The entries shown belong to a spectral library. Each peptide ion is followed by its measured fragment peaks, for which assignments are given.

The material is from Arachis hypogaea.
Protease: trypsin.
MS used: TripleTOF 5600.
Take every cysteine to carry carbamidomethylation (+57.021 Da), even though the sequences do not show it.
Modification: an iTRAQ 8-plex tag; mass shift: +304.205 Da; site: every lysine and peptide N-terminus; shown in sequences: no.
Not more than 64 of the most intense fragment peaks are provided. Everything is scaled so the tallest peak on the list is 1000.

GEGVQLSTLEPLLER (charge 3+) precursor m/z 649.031
<pre>
(101.069 56)
(136.073 57)
(143.102 59)
(145.100 64)
(175.118 240) y1
(183.146 74)
(201.181 154)
(211.143 108) PL internal
(215.140 73) TL internal
(219.190 107)
(243.132 87) LE internal
(247.109 75)
(255.087 85)
(259.091 72)
(284.159 60)
(304.158 59) y2
(305.209 69)
(362.229 91) b1
(417.248 73) y3
(451.302 57)
(451.316 89)
(451.333 56)
(491.262 98)
(491.283 140) b2
(530.333 74) y4
(548.297 939) b3
(610.351 56) y5-NH3
(610.369 71)
(619.362 143)
(619.365 55)
(619.384 91)
(627.384 1000) y5
(628.373 96)
(628.401 104)
(647.365 603)
(647.367 92) b4
(738.429 59) y6-H2O
(756.414 266)
(756.435 242) y6
(756.451 86)
(775.420 71)
(775.427 772) b5
(776.411 87)
(786.427 53)
(869.499 211)
(869.519 95) y7
(869.539 92)
(888.479 67)
(888.495 64)
(888.523 113) b6
(970.505 54)
(970.538 129)
(970.560 142) y8
(970.582 122)
(975.543 72) b7
(1021.560 81)
(1021.587 93)
(1057.556 62)
(1057.593 470) y9
(1057.648 56)
(1058.569 107) b8-H2O
(1170.643 80)
(1170.680 150) y10
(1295.756 63)
</pre>
P(correct): 99%

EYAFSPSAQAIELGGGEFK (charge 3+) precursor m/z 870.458
<pre>
(136.075 435) Y immonium
(141.095 188)
(143.102 310)
(145.097 177)
(145.111 157)
(147.110 272)
(185.088 173)
(201.182 837)
(203.185 233)
(205.190 147)
(219.191 846)
(238.117 248)
(243.138 198)
(284.138 208)
(305.212 299) cleaved tag
(384.186 411) PSAQ internal
(412.196 187)
(434.251 1000) b1
(434.271 174)
(451.315 699) y1
(451.329 321)
(455.225 203) PSAQA internal
(468.272 172)
(505.283 204)
(548.362 391)
(548.368 193)
(597.310 624) b2
(598.380 309) y2
(605.373 274)
(605.394 525)
(618.385 172)
(668.357 743) b3
(678.839 279)
(679.353 177)
(733.389 314)
(733.414 167)
(768.452 299)
(815.391 390)
(815.414 434)
(815.433 539) b4
(815.450 176)
(841.473 351) y5
(862.448 162)
(884.416 152)
(884.458 350) b5-H2O
(898.473 274)
(898.494 612) y6
(898.515 546)
(902.427 434)
(902.452 774) b5
(902.476 611)
(903.444 580)
(949.484 192)
(955.509 162)
(1012.581 211)
(1046.524 187)
(1062.597 148)
(1139.556 173) b8-H2O
(1140.573 182)
(1157.615 152)
(1283.691 152)
(1356.671 203) b10
(1356.719 152)
(1498.828 580)
</pre>
P(correct): 99%